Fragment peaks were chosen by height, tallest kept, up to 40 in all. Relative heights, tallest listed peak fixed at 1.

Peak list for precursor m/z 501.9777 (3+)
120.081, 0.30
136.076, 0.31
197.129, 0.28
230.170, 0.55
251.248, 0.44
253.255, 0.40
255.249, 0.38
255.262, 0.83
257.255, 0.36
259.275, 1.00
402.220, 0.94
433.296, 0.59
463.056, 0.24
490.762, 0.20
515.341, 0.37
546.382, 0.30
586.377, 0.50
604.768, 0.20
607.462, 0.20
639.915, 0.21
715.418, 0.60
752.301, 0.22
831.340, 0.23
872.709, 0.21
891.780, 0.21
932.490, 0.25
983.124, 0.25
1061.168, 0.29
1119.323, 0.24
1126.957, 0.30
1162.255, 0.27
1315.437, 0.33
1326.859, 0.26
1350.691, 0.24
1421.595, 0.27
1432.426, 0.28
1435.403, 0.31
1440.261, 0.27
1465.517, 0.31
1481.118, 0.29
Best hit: (tmt)-ITAAEAATIGK(tmt) - 0.99
Mods: a TMT 6/10/11-plex tag on the N-terminus and a TMT 6/10/11-plex tag on K11; Theoretical neutral mass: 1502.9074 Da; Precursor mass error: +2.6 ppm; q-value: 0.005; From protein: Profilin (MGAL_10B041021, A0A8B6FT25)
Identified fragments:
| m/z | ion |
|---|---|
| 230.170 | whole tag |
| 433.296 | y2+ |
| 515.341 | b3+ |
| 546.382 | y3+ |
| 586.377 | b4+ |
| 715.418 | b5+ |

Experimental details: Sample organism: Mytilus galloprovincialis. Sample conditions: run type: fraction series; material: hemocytes; tmt mix: 5 control and 5 Vibrio splendidus infected pools; fraction: high pH fraction 6. The proteins had been digested by trypsin. Instrument: LTQ Orbitrap Elite.